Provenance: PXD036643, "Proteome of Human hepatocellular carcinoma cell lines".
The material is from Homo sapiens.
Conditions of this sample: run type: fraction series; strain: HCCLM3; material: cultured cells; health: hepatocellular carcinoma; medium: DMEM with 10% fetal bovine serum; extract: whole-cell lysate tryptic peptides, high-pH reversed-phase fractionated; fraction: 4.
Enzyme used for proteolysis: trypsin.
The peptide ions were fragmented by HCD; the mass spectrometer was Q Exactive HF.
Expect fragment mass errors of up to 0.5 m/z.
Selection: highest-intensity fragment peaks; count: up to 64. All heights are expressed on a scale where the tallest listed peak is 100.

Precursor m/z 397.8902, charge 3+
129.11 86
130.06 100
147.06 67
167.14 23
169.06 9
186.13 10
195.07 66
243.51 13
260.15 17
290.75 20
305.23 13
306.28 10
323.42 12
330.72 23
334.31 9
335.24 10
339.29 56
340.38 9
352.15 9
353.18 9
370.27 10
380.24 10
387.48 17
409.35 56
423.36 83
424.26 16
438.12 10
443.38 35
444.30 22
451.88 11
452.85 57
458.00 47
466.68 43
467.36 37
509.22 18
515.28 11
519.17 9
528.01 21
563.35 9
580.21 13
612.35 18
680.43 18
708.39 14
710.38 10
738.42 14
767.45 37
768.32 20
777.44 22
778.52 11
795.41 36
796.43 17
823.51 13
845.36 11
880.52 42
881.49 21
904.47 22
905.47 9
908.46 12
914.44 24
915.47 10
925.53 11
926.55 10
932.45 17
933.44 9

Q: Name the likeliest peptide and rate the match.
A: {"HGQTRPPASLK": "very strong"}

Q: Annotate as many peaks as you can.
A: y1-H2O at 129.11, y1 at 147.06, a2 at 167.14, b2 at 195.07, y2 at 260.15, b5(2+) or y8(3+) at 290.75, b6(2+) at 339.29, b8(2+) at 423.36, b9(2+) at 466.68, y5 at 515.28, y10(2+) at 528.01, b5 at 580.21, y6 at 612.35, b8 at 845.36, b9 at 932.45, b9+i at 933.44

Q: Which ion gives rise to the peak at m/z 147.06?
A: m/z 147.06 represents y1, namely the last residue (K), charge 1+.

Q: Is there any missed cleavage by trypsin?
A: Count: 0.